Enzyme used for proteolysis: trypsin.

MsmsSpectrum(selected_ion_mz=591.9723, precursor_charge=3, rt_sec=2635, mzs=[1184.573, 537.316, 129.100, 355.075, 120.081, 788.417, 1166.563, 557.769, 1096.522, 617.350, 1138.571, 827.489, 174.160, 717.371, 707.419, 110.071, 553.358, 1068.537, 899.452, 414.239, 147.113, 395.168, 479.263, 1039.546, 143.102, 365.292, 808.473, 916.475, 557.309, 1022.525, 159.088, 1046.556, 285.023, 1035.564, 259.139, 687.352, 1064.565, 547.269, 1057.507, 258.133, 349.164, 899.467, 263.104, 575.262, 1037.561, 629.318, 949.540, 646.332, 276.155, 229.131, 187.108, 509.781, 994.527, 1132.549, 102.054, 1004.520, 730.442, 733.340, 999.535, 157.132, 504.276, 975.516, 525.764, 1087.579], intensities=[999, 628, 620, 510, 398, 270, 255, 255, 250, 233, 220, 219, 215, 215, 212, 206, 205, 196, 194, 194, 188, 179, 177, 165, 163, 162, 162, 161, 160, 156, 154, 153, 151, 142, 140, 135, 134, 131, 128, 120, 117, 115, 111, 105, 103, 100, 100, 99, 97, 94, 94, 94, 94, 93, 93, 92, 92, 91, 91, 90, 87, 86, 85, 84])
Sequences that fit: {"IASTWEGIQAAQELEK": 0.90}
Modifications: none
Elemental formula: C78H124N20O27
Calculated monoisotopic mass: 1772.8945 Da
Intensity explained: 13%
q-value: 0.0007
Order taken from the database: I1-I8, Q12-L14
Annotation:
147.113 → y1
276.155 → y2
646.332 → y5
717.371 → y6
788.417 → y7
916.475 → y8
629.318 → y5-NH3
899.452 → y8-NH3
157.132 → a2
102.054 → E immonium